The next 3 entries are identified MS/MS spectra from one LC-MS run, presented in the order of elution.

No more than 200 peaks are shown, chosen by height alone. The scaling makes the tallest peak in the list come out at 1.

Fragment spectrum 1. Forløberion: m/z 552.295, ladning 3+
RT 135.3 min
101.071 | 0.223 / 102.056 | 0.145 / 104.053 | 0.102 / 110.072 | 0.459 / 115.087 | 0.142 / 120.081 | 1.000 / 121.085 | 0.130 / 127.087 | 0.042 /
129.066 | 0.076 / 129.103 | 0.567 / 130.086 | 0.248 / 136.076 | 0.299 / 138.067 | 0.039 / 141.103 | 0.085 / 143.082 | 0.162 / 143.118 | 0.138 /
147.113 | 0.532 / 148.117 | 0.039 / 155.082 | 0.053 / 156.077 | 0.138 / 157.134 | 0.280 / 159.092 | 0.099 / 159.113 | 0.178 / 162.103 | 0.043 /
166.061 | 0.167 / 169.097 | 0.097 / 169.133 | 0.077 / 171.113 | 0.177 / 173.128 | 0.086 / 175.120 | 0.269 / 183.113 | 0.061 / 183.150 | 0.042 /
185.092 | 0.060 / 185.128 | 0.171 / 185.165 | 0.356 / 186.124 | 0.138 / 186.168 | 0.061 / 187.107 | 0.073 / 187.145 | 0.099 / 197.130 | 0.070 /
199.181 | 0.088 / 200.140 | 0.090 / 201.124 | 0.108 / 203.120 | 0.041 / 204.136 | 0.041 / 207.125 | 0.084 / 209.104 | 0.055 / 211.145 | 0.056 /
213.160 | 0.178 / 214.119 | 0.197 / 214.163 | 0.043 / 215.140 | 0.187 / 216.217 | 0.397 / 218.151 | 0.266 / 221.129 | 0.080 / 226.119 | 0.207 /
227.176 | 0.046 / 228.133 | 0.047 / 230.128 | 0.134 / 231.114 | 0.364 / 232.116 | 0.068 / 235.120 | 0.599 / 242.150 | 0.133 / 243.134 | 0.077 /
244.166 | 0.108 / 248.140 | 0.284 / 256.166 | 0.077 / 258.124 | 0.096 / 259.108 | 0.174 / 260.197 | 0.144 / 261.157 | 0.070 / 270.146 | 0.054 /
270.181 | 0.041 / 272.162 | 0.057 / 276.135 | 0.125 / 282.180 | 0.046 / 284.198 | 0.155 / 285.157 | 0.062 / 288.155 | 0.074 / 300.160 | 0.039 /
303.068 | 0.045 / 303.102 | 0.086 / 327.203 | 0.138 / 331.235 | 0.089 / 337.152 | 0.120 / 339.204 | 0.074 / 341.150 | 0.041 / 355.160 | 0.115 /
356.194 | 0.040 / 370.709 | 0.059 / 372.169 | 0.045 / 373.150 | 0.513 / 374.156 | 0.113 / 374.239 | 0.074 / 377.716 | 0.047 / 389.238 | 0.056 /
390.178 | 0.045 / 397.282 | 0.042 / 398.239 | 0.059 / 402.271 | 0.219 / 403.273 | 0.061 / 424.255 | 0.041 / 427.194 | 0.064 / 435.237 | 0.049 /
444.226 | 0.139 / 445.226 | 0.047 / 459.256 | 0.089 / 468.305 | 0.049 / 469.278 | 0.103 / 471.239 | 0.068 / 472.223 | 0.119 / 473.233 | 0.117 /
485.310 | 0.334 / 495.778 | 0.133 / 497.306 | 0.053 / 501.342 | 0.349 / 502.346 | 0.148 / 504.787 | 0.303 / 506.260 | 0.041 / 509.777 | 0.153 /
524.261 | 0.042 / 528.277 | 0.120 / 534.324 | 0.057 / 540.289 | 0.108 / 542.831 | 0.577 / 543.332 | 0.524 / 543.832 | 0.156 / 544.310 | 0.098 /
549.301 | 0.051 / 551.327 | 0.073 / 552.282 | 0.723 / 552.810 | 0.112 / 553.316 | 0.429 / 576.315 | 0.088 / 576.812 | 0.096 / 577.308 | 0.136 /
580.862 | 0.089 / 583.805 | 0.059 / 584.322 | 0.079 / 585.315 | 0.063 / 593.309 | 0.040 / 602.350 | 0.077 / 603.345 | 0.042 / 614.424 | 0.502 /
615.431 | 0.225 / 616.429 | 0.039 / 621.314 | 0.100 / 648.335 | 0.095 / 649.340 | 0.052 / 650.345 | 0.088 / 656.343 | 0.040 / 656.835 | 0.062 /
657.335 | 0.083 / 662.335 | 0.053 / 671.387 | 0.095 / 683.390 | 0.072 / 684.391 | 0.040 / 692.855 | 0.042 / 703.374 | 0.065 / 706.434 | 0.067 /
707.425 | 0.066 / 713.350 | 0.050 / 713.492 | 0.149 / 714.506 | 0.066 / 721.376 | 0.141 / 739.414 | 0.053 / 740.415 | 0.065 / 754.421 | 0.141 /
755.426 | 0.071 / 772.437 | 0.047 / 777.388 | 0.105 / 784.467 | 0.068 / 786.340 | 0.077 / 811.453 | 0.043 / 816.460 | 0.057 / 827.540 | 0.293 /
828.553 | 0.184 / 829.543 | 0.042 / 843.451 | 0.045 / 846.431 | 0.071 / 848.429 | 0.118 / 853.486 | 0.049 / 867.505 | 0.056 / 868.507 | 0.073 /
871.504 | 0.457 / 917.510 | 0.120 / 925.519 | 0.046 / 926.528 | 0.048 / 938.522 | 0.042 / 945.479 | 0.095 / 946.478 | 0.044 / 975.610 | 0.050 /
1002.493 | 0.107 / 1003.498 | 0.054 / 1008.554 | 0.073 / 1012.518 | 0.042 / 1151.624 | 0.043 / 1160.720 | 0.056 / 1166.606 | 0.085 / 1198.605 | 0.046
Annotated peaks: y1 (147.113); y3 (389.238); y5 (577.308); y6 (648.335); y7 (777.388); y8 (848.429); y9 (945.479); y9^2 (473.233); y10 (1002.493); y15^2 (721.376); b2 (143.082); b3 (214.119); b4 (327.203); b5 (398.239); b6 (469.278); y1-H2O (129.103); y1-NH3 (130.086); y14-NH3^2 (656.343); a2 (115.087); a3 (186.124); Imm-E (102.056); Imm-M (104.053); y1 M+1 (148.117); y6 M+1 (649.340); y9 M+1 (946.478); y10 M+1 (1003.498)
Best candidate: AAALAAALGPAEAGMLEK, 90%
PTMs: none
Calculated mass: 1653.8760 Da
Cleavages seen: 13 of 17
Precursor neutral mass: 1653.863 Da

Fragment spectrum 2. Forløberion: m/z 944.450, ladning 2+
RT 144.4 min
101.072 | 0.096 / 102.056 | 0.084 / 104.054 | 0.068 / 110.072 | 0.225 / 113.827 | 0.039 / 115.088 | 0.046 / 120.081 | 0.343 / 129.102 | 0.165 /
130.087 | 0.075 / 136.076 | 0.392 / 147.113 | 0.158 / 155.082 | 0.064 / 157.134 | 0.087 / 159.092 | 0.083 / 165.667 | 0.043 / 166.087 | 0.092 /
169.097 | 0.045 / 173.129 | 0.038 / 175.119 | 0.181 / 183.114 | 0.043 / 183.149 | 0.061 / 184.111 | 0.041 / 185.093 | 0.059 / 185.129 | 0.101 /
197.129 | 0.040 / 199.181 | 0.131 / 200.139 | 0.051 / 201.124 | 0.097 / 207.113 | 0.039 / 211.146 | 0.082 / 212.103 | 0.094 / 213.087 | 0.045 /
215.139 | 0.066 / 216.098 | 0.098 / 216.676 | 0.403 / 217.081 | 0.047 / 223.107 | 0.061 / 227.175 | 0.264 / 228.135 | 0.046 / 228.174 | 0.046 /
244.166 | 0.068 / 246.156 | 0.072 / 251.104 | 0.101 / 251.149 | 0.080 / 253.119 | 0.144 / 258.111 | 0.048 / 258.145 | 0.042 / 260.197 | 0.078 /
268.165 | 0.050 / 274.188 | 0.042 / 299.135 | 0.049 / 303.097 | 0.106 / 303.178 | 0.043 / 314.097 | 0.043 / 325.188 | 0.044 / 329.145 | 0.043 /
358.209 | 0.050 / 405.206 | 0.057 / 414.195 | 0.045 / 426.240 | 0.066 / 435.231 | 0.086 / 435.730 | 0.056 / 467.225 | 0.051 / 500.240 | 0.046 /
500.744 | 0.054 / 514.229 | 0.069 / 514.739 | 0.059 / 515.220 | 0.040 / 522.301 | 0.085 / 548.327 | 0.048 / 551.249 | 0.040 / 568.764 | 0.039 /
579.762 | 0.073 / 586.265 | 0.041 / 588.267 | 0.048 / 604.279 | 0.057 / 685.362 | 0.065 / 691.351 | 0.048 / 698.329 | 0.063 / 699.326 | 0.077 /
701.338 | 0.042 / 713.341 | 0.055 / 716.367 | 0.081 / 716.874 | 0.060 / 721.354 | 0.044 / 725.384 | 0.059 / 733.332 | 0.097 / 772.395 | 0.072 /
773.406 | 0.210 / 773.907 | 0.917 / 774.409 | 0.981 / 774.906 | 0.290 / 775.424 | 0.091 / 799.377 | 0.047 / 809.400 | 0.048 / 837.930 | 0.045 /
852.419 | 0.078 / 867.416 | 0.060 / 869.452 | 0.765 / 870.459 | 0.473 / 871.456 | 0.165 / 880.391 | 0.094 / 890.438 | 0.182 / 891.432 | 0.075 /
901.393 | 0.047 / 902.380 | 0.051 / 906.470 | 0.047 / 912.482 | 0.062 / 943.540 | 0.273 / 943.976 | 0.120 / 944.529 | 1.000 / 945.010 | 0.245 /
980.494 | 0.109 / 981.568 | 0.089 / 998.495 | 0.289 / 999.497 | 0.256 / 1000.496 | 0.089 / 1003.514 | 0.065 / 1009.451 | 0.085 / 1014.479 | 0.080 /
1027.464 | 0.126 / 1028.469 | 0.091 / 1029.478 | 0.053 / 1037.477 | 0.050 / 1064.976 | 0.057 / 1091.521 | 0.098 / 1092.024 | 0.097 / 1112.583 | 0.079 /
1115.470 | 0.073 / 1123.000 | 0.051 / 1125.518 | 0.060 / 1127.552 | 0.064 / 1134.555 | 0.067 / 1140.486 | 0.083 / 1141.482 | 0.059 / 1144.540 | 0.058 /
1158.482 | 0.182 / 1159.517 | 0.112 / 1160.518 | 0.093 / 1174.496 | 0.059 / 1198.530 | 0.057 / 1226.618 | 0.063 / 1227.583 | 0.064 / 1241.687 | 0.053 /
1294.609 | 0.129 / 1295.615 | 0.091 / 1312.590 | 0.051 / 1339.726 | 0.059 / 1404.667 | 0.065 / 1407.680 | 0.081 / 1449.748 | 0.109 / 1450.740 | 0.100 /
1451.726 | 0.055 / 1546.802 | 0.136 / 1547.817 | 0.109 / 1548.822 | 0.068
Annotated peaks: y1 (147.113); y2 (244.166); y3 (358.209); y8 (890.438); y9 (1003.514); y10 (1134.555); y12 (1407.680); y1-H2O (129.102); y1-NH3 (130.087); b3-H2O (212.103); b4-H2O (299.135); Imm-M (104.054); Imm-Y (136.076); Imm-W (159.092)
Best candidate: GTASYLC[+57.0215]MISTGTWNPK with an M+1 precursor, 90%
PTMs: carbamidomethylation on C7
Calculated mass: 1885.8703 Da
Cleavages seen: 7 of 16
Precursor neutral mass: 1886.885 Da (M+1 peak)

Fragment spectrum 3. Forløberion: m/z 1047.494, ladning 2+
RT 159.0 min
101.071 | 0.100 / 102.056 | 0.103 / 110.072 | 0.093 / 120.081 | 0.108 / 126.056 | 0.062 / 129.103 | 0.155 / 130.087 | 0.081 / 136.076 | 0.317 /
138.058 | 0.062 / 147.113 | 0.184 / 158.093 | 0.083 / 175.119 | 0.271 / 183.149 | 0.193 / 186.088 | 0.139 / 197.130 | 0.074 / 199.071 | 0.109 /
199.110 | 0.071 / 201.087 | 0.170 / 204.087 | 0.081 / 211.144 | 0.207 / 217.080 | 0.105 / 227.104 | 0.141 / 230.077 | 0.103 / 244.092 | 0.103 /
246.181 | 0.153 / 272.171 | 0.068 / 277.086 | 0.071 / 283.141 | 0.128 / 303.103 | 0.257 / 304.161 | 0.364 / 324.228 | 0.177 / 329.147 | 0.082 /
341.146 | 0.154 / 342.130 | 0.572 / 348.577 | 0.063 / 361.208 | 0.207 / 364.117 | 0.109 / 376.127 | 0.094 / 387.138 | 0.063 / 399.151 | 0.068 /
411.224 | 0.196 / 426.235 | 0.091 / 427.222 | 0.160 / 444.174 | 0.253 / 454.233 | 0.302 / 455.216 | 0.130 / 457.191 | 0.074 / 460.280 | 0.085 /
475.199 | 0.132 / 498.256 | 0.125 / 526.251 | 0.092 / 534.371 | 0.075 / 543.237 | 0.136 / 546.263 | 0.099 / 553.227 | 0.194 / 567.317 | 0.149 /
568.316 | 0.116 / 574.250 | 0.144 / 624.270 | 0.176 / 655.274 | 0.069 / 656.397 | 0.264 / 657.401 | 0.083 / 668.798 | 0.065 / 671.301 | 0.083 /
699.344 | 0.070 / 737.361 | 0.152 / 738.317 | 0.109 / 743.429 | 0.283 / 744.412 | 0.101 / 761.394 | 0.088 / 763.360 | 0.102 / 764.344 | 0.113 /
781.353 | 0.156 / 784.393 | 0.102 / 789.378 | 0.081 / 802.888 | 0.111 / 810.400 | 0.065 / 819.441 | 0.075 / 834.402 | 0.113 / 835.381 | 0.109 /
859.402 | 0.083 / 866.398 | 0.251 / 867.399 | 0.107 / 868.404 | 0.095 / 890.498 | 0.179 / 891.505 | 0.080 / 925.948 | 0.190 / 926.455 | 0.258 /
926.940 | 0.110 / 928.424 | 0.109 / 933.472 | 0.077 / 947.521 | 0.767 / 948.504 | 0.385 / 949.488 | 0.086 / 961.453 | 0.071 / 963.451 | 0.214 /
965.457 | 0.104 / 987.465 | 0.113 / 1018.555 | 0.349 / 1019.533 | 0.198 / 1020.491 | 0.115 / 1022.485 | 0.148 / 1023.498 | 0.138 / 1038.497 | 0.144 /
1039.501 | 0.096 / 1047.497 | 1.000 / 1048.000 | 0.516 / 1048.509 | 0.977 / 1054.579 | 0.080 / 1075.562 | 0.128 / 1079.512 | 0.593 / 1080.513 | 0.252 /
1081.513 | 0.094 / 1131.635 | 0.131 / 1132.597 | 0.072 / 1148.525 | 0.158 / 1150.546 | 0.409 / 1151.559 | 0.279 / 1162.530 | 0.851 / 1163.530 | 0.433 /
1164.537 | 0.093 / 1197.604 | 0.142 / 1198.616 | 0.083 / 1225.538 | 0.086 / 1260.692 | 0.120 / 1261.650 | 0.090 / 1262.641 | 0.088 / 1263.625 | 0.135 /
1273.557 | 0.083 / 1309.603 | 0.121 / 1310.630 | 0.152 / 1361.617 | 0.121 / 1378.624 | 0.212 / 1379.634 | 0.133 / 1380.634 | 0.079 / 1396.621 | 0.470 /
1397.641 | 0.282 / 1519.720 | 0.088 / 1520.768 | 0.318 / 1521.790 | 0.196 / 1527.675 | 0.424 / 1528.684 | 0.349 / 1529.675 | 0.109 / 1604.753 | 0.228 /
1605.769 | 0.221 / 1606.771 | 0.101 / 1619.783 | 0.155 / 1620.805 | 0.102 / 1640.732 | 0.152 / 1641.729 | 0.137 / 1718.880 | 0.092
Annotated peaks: y1 (175.119); y2 (304.161); y6 (781.353); y7 (928.424); y9 (1162.530); y10 (1309.603); y11 (1396.621); y12 (1527.675); y12^2 (764.344); y13 (1640.732); y15^2 (925.948); y16^2 (961.453); b3 (244.092); b4 (341.146); b5 (454.233); b6 (567.317); b14 (1604.753); b14^2 (802.888); y1-NH3 (158.093); y11-H2O (1378.624); a5 (426.235); parent-H2O^2 (1038.497); parent^2 (1047.497); internal PII (324.228); internal QADE (444.174); Imm-Q (101.071); Imm-E (102.056); Imm-H (110.072); Imm-F (120.081); Imm-Y (136.076); y15^2 M+1 (926.455); parent^2 M+1 (1048.000); parent^2 M+2 (1048.509); y9 M+1 (1163.530); y9 M+2 (1164.537); y11-H2O M+1 (1379.634); y11-H2O M+2 (1380.634); y12 M+1 (1528.684); y12 M+2 (1529.675); b14 M+1 (1605.769); b14 M+2 (1606.771); y13 M+1 (1641.729)
Best candidate: N[+0.9840]GAPIIMSFPHFYQADER, 95%
PTMs: deamidation on N1
Calculated mass: 2092.9677 Da
Cleavages seen: 13 of 17
Precursor neutral mass: 2092.973 Da

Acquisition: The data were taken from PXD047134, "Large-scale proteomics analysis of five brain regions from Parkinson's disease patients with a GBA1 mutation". Sample: Homo sapiens. Proteins were digested with trypsin. Instrument used: Q Exactive HF. Fragmentation used: HCD.